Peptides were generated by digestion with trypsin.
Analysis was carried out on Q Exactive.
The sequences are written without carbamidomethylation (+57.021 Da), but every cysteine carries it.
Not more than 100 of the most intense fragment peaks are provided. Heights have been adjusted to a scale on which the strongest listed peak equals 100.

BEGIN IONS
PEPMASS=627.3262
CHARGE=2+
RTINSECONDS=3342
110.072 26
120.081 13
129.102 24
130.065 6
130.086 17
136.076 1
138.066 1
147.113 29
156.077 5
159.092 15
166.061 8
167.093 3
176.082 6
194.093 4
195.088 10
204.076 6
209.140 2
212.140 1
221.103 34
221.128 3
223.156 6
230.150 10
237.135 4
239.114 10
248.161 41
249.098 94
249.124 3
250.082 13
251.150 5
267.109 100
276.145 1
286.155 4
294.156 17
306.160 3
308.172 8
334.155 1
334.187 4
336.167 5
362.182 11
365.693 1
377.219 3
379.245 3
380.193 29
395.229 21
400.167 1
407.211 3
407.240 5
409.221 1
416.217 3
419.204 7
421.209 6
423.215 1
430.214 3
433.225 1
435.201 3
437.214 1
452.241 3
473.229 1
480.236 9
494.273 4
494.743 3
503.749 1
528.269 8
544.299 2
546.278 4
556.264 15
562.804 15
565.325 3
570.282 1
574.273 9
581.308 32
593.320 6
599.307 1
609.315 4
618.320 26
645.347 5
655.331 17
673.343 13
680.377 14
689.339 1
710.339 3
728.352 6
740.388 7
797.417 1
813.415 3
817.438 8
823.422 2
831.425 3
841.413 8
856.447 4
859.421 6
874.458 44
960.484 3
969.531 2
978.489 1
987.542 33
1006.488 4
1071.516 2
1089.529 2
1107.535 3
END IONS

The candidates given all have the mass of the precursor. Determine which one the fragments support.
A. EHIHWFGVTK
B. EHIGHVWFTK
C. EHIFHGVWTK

The answer is EHIGHVWFTK, option B. Tally of matched b and y ions: 11 for A, 21 for B and 11 for C.

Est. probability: 0.99
Fragment matches:
110.07 immonium H
120.08 immonium F
129.10 y1-18
130.09 y1-17
147.11 y1
159.09 immonium W
167.09 int. GH-28
195.09 int. GH
209.14 int. HV-28
221.13 int. FT-28
223.16 int. HI-28
230.15 y2-18
237.14 int. HV
239.11 a2
248.16 y2
249.10 b2-18
249.12 int. FT
251.15 int. HI
267.11 b2
286.16 int. VW
294.16 int. GHV
306.16 int. WF-28
308.17 int. HIG
334.16 int. WF
362.18 b3-18
377.22 y3-18
380.19 b3
395.23 y3
407.24 int. IGHV
409.22 y6^2+
419.20 b4-18
421.21 b7-18^2+
423.22 int. HVW
430.21 b7^2+
433.23 int. VWF
435.20 int. WFT
437.21 b4
480.24 int. GHVW
494.27 y8^2+
494.74 b8-18^2+
503.75 b8^2+
546.28 a5
556.26 b5-18
562.80 y9^2+
570.28 int. HVWF
574.27 b5
581.31 y4
618.32 precursor-18^2+
645.35 a6
655.33 b6-18
673.34 b6
680.38 y5
817.44 y6
831.43 a7
841.41 b7-18
856.45 y7-18
859.42 b7
874.46 y7
969.53 y8-18
978.49 a8
987.54 y8
1006.49 b8
1089.53 b9-18
1107.54 b9